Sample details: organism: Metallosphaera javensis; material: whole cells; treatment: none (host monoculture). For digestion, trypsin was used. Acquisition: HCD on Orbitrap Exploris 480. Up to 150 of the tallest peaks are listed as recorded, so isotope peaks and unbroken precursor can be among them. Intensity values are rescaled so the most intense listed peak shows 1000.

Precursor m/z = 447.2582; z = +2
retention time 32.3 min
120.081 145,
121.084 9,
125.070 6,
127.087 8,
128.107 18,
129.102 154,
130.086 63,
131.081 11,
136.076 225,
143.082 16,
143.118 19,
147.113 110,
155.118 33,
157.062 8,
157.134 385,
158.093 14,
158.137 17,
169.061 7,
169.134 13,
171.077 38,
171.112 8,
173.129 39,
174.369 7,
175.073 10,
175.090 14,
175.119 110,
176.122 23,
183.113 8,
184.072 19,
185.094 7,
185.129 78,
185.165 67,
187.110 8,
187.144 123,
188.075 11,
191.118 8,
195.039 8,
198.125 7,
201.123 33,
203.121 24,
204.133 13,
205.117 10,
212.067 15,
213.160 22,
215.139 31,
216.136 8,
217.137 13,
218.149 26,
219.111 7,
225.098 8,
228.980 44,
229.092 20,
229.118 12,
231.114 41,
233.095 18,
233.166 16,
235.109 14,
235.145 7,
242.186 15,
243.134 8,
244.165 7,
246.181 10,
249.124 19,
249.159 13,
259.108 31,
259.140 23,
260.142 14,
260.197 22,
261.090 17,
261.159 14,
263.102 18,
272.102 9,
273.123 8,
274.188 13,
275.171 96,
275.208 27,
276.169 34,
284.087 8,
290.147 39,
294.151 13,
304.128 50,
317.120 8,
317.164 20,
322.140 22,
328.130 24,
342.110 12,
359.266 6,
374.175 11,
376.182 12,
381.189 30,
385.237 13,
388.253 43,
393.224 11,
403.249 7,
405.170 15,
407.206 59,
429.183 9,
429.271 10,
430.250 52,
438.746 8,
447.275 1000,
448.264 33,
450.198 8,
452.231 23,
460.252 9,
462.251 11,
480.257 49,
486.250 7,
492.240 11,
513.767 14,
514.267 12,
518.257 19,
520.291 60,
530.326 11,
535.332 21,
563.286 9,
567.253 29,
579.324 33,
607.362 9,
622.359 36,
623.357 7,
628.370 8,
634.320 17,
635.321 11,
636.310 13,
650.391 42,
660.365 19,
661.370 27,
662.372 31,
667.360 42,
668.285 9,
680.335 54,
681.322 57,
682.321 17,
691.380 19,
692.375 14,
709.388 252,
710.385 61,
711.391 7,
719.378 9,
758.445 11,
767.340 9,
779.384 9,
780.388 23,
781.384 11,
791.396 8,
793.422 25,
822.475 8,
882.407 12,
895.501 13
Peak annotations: 147.11 -> y1, 218.15 -> y2, 275.17 -> y3, 388.25 -> y4, 622.36 -> y6, 709.39 -> y7, 822.48 -> y8, 185.13 -> b2, 129.10 -> y1-H2O, 130.09 -> y1-NH3, 201.12 -> y2-NH3, 691.38 -> y7-H2O, 157.13 -> a2, 244.17 -> a3, 438.75 -> parent-NH3++, 304.13 -> internal SSF-H2O, 322.14 -> internal SSF, 120.08 -> immonium F, 121.08 -> immonium F iso1, 158.14 -> a2 iso1, 623.36 -> y6 iso1, 710.39 -> y7 iso1, 711.39 -> y7 iso2
Suggested sequence: AISSFIGAK
Match probability: 99%
Modifications: none; Precursor mass error: +0.0 ppm; Backbone bonds with an ion: 7 of 8; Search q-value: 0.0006; Measured neutral mass: 892.502 Da; Order taken from the database: S4-F5